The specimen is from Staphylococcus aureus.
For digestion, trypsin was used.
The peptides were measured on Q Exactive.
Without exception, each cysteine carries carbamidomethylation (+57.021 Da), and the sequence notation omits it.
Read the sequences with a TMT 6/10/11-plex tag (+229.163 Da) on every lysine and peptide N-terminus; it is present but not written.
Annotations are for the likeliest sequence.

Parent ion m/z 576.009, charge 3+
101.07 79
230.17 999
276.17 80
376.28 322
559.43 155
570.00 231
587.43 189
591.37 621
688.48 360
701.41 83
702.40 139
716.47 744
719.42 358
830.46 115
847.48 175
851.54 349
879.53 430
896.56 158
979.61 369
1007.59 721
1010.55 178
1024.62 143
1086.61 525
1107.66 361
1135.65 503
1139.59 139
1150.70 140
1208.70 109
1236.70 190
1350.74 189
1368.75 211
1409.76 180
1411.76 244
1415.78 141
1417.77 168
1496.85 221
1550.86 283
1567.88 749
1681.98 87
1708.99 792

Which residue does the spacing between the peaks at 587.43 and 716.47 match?
Here the gap is 129.04, a match for glutamate (E) with its residue mass of 129.04.

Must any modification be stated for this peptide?
No modification to report.

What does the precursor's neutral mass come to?
With 1.00728 as the proton mass, (m/z − 1.00728) × 3 = 1725.005 Da.

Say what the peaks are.
y1 at 376.28, y3 at 591.37, y4 at 719.42, y5 at 847.48, y6 at 1010.55, y7 at 1139.59, b1 at 587.43, b2 at 716.47, b3 at 879.53, b4 at 1007.59, b5 at 1135.65, b6 at 1236.70, b7 at 1350.74, y4-H2O at 701.41, y4-NH3 at 702.40, y5-NH3 at 830.46, a1 at 559.43, a2 at 688.48, a3 at 851.54, a5 at 1107.66, a6 at 1208.70, parent-H2O^3 at 570.00, immonium Q at 101.07, cleaved tag at 230.17

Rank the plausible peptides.
KEYQQTNK 99%